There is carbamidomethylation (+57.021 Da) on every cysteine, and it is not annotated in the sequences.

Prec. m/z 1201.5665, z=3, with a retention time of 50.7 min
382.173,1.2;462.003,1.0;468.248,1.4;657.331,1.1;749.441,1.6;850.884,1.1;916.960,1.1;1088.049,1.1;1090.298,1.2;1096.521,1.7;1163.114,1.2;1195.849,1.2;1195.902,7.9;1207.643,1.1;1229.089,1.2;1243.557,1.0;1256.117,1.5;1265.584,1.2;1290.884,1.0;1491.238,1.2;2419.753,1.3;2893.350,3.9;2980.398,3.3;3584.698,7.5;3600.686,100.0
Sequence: VDNALQSGNSQESVTEQ[Ammonia-loss]DSKDSTYSLSSTLTLSK, very weak, 20% or VDNALQSGN[Ammonia-loss]SQESVTEQDSKDSTYSLSSTLTLSK, very weak, 5%
Observed mass: 3601.678 Da
Matched peaks, taking the likeliest candidate:
382.173,1.2 = b4-H2O;462.003,1.0 = ?;468.248,1.4 = ?;657.331,1.1 = ?;749.441,1.6 = y7;850.884,1.1 = ?;916.960,1.1 = y17++;1088.049,1.1 = ?;1090.298,1.2 = ?;1096.521,1.7 = b11-H2O;1163.114,1.2 = ?;1195.849,1.2 = ?;1195.902,7.9 = p-NH3+++;1207.643,1.1 = ?;1229.089,1.2 = ?;1243.557,1.0 = b12;1256.117,1.5 = ?;1265.584,1.2 = ?;1290.884,1.0 = ?;1491.238,1.2 = ?;2419.753,1.3 = ?;2893.350,3.9 = ?;2980.398,3.3 = ?;3584.698,7.5 = ?;3600.686,100.0 = ?

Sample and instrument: enzyme=trypsin. Mass spectrometer used: Q Exactive.